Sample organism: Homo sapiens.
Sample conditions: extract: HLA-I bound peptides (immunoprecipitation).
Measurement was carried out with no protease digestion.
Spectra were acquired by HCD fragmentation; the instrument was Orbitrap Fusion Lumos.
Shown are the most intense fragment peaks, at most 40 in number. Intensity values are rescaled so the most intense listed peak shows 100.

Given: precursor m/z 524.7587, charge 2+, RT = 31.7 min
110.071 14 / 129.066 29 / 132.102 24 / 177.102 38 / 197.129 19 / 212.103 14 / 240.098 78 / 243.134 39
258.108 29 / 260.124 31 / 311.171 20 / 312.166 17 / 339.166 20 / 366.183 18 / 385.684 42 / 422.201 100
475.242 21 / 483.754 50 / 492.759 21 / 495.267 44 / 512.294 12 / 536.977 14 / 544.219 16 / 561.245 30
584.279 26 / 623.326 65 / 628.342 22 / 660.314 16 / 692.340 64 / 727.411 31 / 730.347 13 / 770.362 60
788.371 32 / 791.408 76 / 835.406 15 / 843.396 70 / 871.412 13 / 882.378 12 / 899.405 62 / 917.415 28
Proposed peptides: {"EQVRQM[Oxidation]EI": "99%"}
Calculated mass: 1047.5019 Da | Precursor error: +0.9 ppm | Share of listed intensity explained: 59% | Backbone bonds with an ion: 4 of 7 | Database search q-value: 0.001 | Protein's organism: Homo sapiens | Measured neutral mass: 1047.503 Da | Stretches of unproven order: E1-Q2, R4-M6
Fragment annotation: y1 at 132.102, b2-H2O at 240.098, y2-H2O at 243.134, b2 at 258.108, b5-H2O++ at 312.166, b3-H2O at 339.166, b6-H2O++ at 385.684, parent-CH4SO++ at 492.759, b4-H2O at 495.267, internal QVRQ at 512.294, internal RQM[Oxidation]E at 561.245, b5-H2O at 623.326, y5-CH4SO at 628.342, y5 at 692.340, y6-CH4SO at 727.411, b6-H2O at 770.362, b6 at 788.371, y6 at 791.408, b7-H2O at 899.405, b7 at 917.415